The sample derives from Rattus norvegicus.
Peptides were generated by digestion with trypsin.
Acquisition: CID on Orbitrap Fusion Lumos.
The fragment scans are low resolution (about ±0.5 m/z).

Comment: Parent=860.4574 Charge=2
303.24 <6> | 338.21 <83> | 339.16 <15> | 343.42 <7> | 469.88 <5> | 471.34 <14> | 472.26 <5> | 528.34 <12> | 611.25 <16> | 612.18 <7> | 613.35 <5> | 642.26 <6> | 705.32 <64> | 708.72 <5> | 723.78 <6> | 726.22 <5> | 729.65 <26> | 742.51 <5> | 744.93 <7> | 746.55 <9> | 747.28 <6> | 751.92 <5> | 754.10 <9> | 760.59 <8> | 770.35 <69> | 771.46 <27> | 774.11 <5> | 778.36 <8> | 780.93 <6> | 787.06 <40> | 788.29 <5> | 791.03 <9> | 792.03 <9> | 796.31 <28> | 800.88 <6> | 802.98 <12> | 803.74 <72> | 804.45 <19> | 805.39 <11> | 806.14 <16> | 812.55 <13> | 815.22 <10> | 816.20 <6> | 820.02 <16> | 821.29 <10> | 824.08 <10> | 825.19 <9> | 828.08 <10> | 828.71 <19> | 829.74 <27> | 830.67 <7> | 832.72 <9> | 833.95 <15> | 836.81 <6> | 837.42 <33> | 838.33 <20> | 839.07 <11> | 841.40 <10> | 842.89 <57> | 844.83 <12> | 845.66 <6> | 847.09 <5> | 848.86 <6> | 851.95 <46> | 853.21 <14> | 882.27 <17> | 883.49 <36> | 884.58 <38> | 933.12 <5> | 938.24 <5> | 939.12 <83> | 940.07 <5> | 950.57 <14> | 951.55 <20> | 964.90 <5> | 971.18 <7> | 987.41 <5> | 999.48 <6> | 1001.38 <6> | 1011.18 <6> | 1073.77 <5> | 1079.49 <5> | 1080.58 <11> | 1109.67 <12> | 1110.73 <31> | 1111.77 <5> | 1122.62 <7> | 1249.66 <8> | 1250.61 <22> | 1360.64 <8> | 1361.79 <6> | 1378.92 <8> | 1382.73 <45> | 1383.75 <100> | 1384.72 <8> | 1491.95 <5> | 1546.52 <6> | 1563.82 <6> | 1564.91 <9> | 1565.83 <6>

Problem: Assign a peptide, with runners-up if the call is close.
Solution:
* [TMT6plex]-LQGIEIPEGTDYR (very high, 99%)

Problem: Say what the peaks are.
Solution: {"338.21": "y2", "611.25": "y5", "837.42": "y7", "950.57": "y8", "1079.49": "y9", "471.34": "b2", "528.34": "b3", "770.35": "b5", "883.49": "b6", "1109.67": "b8", "1382.73": "b11", "1360.64": "y12-17", "1250.61": "b10-17", "742.51": "a5", "1249.66": "y11 or b10-18", "472.26": "b2 isotope", "612.18": "y5 isotope", "771.46": "b5 isotope", "838.33": "y7 isotope", "1361.79": "y12-17 isotope"}